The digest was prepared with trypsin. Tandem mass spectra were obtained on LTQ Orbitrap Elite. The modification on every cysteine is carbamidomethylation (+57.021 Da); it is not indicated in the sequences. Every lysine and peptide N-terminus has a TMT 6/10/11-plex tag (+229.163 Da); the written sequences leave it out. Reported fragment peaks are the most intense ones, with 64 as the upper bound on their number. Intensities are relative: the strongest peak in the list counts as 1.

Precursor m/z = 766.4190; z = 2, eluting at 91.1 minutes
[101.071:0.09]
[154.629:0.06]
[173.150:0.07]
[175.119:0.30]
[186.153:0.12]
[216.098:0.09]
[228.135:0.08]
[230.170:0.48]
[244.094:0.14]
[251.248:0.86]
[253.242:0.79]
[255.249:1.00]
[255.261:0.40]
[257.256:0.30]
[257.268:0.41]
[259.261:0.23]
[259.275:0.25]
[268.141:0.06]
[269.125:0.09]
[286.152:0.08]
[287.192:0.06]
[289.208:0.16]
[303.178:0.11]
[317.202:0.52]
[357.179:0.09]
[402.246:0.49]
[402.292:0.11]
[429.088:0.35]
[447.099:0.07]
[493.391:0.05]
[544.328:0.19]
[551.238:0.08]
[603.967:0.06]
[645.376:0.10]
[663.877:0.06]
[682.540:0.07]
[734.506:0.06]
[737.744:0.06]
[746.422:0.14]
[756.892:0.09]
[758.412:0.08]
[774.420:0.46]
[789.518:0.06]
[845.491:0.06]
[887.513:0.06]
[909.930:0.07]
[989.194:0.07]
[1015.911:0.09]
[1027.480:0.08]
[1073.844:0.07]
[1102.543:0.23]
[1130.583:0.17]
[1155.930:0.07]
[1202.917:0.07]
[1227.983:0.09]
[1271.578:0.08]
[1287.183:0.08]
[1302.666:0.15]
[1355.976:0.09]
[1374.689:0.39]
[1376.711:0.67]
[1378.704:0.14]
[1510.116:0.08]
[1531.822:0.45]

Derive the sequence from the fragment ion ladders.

Precursor (2+) at m/z 766.4190: neutral mass 1530.823 Da.

Beginning at water plus a proton (19.018), read the y ions from the C-terminus:
y1 175.119: +156.101 = R
y2 303.178: +128.059 = Q
y3 402.246: +99.068 = V
y 758.412: +356.166 = residues left unassigned
y 1102.543: +344.131 = residues left unassigned
Gap from the last y ion to MH+: 429.29 = a gap (could be L/I + S, or T + V, after taking off the terminal +229.16, in either order)

b ions read from the N-terminal end; the starting point is a proton (1.007):
b1 317.202: +316.195 = S with the terminal +229.16
b3 544.328: +227.126 = a gap (could be A + R, or L/I + N, or Q + V, in either order)
b4 645.376: +101.048 = T
b5 774.420: +129.044 = E
b 1130.583: +356.163 = residues left unassigned
The whole peptide (MH+ - H2O) lies 383.24 above the last b ion, matching residues left unassigned

Given the precursor mass, the b ion at 317.202 and the y ion at 1102.543 break bonds that are 113.09 apart: L/I
Given the precursor mass, the b ion at 544.328 and the y ion at 1102.543 break bonds that are 114.03 apart: N

From these steps alone: SLNTE<356.163>VQR. I and L are not distinguished.

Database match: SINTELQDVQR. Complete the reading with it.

LQD weighs 356.170, for the gap of 356.163.
Peptide mass: 1530.820 Da (calculated).

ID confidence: confident, 99%
Annotation: 101.071 (imm. Q), 175.119 (y1), 230.170 (tag ion), 286.152 (y2-NH3), 289.208 (a1), 303.178 (y2), 317.202 (b1), 357.179 (int. LQD), 402.246 (y3), 402.292 (a2), 544.328 (b3), 645.376 (b4), 746.422 (a5), 758.412 (y6), 774.420 (b5), 1102.543 (y9), 1130.583 (b8), 1531.822 (p)